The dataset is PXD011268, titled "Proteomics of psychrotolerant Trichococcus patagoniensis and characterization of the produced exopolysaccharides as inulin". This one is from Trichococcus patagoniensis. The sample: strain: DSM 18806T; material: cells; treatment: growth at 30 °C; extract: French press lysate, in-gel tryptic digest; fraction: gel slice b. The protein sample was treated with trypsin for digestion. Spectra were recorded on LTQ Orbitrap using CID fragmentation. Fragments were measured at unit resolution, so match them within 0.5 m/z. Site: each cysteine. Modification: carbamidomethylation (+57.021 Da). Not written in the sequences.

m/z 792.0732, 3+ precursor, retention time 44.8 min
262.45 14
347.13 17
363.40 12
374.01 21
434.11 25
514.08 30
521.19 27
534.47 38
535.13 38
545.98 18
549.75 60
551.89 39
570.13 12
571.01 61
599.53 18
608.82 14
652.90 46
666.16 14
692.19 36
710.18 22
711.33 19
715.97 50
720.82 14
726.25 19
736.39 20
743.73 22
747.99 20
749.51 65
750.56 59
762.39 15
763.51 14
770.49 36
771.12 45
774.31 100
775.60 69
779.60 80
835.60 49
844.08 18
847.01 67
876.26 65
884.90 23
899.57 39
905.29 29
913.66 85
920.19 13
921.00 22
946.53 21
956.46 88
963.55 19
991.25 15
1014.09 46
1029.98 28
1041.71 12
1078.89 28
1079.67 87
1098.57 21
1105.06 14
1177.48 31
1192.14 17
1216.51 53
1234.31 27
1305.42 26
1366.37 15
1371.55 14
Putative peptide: KAAGEVPGFVLAGWDGELETEAK - 0.99
Modified residues: none | Formula: C107H164N26O35 | Precursor mass error: +5.3 ppm | Matched intensity: 24% | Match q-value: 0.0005 | Neutral mass: 2373.198 Da
Annotated peaks: 347.13 is y3, 535.13 is b11^2, 571.01 is b12^2, 599.53 is b13^2, 608.82 is y11-H2O^2, 692.19 is b14^2 or b8-H2O, 710.18 is b8 or y13^2, 876.26 is y8, 899.57 is b18^2, 956.46 is b10, 991.25 is y9, 1078.89 is b21^2 or y21-H2O^2, 1177.48 is y10, 1234.31 is y11, 1305.42 is y12